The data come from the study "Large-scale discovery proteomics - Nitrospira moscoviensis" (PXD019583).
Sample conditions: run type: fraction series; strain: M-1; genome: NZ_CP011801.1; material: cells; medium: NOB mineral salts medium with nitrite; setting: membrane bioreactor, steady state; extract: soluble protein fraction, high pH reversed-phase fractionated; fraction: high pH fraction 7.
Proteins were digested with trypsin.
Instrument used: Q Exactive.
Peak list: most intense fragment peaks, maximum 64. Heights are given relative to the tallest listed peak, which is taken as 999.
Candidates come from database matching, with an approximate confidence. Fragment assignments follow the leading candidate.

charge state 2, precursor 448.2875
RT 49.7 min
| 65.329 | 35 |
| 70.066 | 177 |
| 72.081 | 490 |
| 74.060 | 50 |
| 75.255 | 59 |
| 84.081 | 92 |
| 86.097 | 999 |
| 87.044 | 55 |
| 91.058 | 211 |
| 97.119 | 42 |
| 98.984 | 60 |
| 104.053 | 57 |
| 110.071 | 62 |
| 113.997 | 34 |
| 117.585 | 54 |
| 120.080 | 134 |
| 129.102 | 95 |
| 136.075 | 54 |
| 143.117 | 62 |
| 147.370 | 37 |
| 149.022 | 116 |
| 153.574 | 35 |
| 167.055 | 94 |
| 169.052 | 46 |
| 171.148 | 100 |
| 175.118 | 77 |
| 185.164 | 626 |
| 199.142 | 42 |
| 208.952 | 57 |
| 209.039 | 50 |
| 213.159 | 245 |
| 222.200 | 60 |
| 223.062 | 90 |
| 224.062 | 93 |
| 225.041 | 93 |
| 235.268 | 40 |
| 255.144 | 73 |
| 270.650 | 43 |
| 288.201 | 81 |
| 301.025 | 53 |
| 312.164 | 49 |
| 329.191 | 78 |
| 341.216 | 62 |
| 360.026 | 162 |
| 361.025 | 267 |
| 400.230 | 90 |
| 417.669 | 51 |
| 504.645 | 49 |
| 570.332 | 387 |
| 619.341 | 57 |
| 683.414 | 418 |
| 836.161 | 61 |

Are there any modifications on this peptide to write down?
The answer is no.

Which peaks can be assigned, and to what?
175.12 y1 +R; 329.19 y3 +GP; 400.23 y4 +A; 570.33 y6 +GL; 683.41 y7 +L; 213.16 b2 +LV; 255.14 y2-NH3; 312.16 y3-NH3; 185.16 a2; 70.07 immonium P; 72.08 immonium V; 86.10 immonium L/I

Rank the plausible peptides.
LVLGLAGPR
Est. probability: 99%

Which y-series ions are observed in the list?
y1, y3, y4, y6 and y7.

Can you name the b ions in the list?
b2.